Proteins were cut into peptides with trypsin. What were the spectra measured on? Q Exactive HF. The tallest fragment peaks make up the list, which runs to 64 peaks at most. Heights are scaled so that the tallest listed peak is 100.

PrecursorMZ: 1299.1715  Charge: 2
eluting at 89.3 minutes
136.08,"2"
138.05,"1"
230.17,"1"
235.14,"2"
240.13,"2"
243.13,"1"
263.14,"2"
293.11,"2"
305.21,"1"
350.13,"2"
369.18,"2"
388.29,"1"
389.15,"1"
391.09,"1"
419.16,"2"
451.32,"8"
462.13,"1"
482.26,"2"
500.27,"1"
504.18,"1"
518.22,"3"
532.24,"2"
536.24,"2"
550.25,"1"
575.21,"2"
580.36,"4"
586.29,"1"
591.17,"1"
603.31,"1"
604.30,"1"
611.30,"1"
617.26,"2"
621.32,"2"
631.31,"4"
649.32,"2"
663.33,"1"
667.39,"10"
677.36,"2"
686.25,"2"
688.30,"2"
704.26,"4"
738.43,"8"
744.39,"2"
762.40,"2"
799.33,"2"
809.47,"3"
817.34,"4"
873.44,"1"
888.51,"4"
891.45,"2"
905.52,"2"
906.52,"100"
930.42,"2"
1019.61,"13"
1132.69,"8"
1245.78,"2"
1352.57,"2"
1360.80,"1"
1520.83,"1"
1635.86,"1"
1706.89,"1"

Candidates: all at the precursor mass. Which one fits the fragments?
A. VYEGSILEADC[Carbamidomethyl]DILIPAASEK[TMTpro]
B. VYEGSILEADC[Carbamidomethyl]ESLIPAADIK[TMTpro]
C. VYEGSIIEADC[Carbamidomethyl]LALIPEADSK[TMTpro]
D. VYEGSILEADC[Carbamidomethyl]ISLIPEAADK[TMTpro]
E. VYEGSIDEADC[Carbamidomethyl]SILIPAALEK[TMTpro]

Answer: A (VYEGSILEADC[Carbamidomethyl]DILIPAASEK[TMTpro]). Tally of matched b and y ions: 19 for A, 10 for B, 10 for C, 10 for D and 5 for E.

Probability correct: 99%
Peak identities: imm Y 136.08; a2 235.14; internal-PAA 240.13; internal-LE 243.13; b2 263.14; internal-YE 293.11; whole tag 305.21; internal-YEG 350.13; internal-C[Carbamidomethyl]DI 389.15; internal-DC[Carbamidomethyl]D 391.09; y1 451.32; internal-ADC[Carbamidomethyl]D 462.13; internal-DC[Carbamidomethyl]DI 504.18; b5-H2O 518.22; b5 536.24; y2 580.36; a6 621.32; b6-H2O 631.31; b6 649.32; y3 667.39; y4 738.43; b7-H2O 744.39; b7 762.40; y5 809.47; b8-H2O 873.44; y6-H2O 888.51; b8 891.45; y6 906.52; y7 1019.61; y8 1132.69; y9 1245.78; b12 1352.57; y10 1360.80; y11 1520.83; y12 1635.86; y13 1706.89